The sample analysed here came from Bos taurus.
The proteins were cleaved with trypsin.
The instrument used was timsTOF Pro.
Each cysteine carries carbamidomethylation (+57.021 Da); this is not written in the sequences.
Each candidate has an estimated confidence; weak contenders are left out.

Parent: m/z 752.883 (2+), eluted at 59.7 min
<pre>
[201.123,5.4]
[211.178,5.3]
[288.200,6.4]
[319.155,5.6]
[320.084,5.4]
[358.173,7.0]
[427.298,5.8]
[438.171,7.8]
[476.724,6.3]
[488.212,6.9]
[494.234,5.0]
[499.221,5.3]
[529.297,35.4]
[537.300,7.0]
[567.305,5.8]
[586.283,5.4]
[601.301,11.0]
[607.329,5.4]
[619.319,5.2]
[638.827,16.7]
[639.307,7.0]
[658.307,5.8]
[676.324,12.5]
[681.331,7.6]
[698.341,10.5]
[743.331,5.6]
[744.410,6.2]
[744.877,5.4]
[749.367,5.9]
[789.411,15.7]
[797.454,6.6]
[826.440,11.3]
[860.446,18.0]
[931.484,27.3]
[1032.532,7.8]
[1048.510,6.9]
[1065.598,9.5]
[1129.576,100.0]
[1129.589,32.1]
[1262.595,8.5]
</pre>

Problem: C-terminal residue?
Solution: Lysine (K)

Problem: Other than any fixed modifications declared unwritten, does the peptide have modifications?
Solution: Yes. On the peptide: oxidation on M9.

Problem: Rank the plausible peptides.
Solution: EVFPTAALM[+15.9949]PGVEK (99%)

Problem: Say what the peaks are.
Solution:
m/z 529.297: y5
m/z 1129.589: y11
m/z 931.484: y9
m/z 860.446: y8
m/z 638.827: y12^2
m/z 789.411: y7
m/z 676.324: y6
m/z 601.301: int(PTAALM[+15.9949])
m/z 698.341: b7-H2O
m/z 1032.532: y10
m/z 358.173: b3-H2O
m/z 201.123: a2